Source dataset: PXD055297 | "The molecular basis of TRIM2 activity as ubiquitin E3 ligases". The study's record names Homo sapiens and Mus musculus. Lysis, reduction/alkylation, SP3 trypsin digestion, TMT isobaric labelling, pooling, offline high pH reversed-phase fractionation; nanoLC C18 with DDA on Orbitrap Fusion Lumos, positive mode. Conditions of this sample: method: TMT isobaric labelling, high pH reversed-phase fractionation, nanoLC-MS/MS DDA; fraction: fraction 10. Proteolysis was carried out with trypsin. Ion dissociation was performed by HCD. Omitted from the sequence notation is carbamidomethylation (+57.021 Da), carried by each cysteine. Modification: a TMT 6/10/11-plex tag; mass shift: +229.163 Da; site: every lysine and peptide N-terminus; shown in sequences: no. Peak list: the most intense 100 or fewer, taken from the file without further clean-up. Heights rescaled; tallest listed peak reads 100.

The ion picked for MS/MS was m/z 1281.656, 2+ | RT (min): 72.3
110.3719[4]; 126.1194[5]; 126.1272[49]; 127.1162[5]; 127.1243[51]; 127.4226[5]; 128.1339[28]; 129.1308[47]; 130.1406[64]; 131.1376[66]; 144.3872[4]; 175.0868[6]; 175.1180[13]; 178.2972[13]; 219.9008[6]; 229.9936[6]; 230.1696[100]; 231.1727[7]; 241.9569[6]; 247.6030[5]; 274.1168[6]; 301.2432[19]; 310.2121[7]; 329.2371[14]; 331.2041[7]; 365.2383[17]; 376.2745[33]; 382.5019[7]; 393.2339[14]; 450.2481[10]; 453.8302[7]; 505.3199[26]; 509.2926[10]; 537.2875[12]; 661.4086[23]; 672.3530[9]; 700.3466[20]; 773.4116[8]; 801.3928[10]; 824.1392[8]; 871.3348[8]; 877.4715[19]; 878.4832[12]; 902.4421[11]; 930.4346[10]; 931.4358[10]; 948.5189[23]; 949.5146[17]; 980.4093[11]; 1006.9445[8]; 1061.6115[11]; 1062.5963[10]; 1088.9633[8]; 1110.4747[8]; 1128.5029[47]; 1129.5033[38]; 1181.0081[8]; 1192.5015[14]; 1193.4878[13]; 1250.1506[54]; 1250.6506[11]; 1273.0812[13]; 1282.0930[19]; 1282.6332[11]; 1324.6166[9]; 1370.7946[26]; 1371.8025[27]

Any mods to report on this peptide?
Yes. What should be reported: oxidation on M7.

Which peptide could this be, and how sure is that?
{"YGSYTEM(ox)DPVIIASEGVEK": "99%"}

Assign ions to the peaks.
230.1696 tag ion
131.1376 reporter
130.1406 reporter
127.1243 reporter
126.1272 reporter
129.1308 reporter
1128.5029 b(8)-64
1129.5033 b(8)-64 13C
376.2745 y(1)
128.1339 reporter
1371.8025 y(11) 13C
1370.7946 y(11)
505.3199 y(2)
948.5189 y(7)
661.4086 y(4)
700.3466 b(4)
877.4715 y(6)
365.2383 a(1)
949.5146 y(7) 13C
1192.5015 b(8)
393.2339 b(1)
537.2875 b(3)
1061.6115 y(8)
902.4421 a(6)
450.2481 b(2)
930.4346 b(6)
931.4358 b(6) 13C
509.2926 a(3)
801.3928 b(5)
672.3530 a(4)
1324.6166 b(10)-64
773.4116 y(5)-17
231.1727 tag ion 13C
310.2121 PVI internal
126.1194 reporter

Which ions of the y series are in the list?
y1, y2, y4, y6, y7, y8 and y11.